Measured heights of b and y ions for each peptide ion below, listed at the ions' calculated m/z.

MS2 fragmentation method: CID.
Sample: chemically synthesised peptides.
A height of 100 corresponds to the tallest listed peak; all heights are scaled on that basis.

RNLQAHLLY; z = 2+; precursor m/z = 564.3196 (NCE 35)
182.081 <1.0> "y1+"; 295.165 <4.0> "y2+";
360.699 <45.0> "b6++"; 408.249 <3.0> "y3+";
417.241 <98.0> "b7++"; 473.783 <100.0> "b8++";
512.294 <3.0> "b4+"; 545.308 <3.0> "y4+";
583.331 <7.0> "b5+"; 616.345 <1.0> "y5+";
720.390 <15.0> "b6+"; 833.474 <11.0> "b7+";
946.558 <1.0> "b8+"

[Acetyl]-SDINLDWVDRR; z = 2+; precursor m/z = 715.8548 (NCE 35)
331.220 <35.0> "y2+"; 358.161 <14.0> "b3+";
366.201 <46.0> "y5++"; 423.714 <2.0> "y6++";
472.204 <7.0> "b4+"; 480.257 <2.0> "y7++";
537.278 <3.0> "y8++"; 585.288 <17.0> "b5+";
593.820 <100.0> "y9++"; 628.799 <2.0> "b10++";
651.333 <3.0> "y10++"; 700.315 <5.0> "b6+";
731.395 <15.0> "y5+"; 846.422 <1.0> "y6+";
886.394 <7.0> "b7+"; 985.463 <2.0> "b8+";
1256.591 <4.0> "b10+"

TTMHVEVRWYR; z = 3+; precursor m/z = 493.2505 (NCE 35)
175.119 <5.0> "y1+"; 203.103 <6.0> "b2+";
338.182 <3.0> "y2+"; 390.219 <100.0> "y5++";
399.694 <1.0> "b7++"; 454.741 <9.0> "y6++";
471.202 <5.0> "b4+"; 477.745 <2.0> "b8++";
504.275 <17.0> "y7++"; 524.262 <2.0> "y3+";
570.270 <3.0> "b5+"; 572.804 <47.0> "y8++";
638.324 <76.0> "y9++"; 652.316 <1.0> "b10++";
680.363 <2.0> "y4+"; 688.848 <7.0> "y10++";
699.313 <19.0> "b6+"